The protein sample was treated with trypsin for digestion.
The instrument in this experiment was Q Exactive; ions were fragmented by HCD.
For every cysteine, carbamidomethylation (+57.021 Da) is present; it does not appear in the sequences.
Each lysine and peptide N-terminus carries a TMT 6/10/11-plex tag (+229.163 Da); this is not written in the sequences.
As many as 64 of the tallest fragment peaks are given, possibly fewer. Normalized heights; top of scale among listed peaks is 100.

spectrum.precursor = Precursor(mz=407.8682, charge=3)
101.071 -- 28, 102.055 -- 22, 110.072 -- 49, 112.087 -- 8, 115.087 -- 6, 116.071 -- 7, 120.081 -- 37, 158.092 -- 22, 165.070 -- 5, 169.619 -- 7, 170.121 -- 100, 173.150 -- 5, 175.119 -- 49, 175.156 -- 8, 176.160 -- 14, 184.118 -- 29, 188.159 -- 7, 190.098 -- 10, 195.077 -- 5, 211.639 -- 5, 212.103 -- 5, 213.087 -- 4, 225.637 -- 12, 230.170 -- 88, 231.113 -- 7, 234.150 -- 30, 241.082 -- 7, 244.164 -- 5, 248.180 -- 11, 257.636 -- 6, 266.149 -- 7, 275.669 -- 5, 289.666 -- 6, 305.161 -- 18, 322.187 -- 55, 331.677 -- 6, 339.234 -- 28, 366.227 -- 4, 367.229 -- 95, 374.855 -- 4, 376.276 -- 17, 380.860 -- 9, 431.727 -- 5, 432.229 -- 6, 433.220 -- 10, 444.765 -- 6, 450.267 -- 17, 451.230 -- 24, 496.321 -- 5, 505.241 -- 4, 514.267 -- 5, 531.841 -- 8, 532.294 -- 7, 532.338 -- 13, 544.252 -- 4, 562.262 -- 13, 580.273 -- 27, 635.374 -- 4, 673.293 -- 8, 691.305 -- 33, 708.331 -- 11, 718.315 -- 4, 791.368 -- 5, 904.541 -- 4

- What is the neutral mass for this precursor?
  1220.583 Da, where the mass equals 3 times (m/z − 1.00728).

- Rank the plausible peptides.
  HM(ox)QEEFR (almost certain, 99%)

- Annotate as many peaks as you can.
  immonium Q at 101.071, immonium E at 102.055, immonium H at 110.072, immonium R-NH3 at 112.087, immonium F at 120.081, y1-NH3 at 158.092, y1 at 175.119, b1(2+) at 184.118, whole tag at 230.170, b2(2+) at 257.636, y2-NH3 at 305.161, y2 at 322.187, a1 at 339.234, b1 at 367.229, y3-H2O at 433.220, b2-CH4SO at 450.267, y3 at 451.230, b2 at 514.267, y4-H2O at 562.262, y4 at 580.273, y5-NH3 at 691.305, y5 at 708.331, y6-CH4SO at 791.368

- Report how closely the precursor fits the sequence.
  Calculated m/z 407.8676 implies an error of +1.4 ppm.

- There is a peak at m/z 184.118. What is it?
  m/z 184.118: b1(2+), the first residue (H), charge 2+.

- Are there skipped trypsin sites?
  Zero missed sites.

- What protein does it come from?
  GPI ethanolamine phosphate transferase 3, catalytic subunit (PIGO, Q8TEQ8), residues 803 to 809.